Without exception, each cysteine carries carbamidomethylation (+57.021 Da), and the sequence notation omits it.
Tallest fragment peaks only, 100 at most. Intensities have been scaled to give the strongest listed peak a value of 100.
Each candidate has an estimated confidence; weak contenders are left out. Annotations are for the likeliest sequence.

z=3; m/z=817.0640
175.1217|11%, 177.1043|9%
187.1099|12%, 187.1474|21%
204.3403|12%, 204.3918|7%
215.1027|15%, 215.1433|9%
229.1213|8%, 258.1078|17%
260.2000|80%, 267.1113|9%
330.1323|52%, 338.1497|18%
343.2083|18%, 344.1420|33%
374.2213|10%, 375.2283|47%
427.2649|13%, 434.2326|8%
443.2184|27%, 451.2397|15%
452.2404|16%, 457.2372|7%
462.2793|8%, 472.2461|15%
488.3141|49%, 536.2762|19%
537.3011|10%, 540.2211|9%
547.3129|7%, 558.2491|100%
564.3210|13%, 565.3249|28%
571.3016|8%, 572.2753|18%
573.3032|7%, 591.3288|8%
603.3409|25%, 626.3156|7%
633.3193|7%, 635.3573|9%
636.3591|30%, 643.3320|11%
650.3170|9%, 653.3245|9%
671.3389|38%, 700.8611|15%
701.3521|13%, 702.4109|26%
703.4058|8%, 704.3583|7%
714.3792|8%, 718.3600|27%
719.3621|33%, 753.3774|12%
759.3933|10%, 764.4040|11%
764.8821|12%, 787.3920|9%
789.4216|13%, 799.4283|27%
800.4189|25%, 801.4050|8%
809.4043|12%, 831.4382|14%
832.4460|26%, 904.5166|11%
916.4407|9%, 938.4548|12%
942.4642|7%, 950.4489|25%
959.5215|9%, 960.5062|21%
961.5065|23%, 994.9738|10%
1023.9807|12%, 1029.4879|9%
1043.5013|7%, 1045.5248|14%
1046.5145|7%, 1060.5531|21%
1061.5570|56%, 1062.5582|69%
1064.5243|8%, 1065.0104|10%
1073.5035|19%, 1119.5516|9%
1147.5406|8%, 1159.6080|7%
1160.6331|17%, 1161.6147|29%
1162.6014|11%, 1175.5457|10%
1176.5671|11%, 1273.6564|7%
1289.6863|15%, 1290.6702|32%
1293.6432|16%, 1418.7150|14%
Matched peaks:
536.2762  y4
1073.5035  y18++
1175.5457  y20++
650.3170  y5
1029.4879  y8
Likeliest peptide: VGFGTNNSEHITYLEHNPYEK
Probability correct: 60%
Neutral mass: 2448.170 Da

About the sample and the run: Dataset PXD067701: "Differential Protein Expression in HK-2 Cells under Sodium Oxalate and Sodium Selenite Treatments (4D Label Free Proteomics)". In terms of species, the sample is from Homo sapiens. Conditions of this sample: strain: HK-2; material: cells. Proteins were subjected to digestion with trypsin. Mass spectrometer Q Exactive, fragmentation HCD.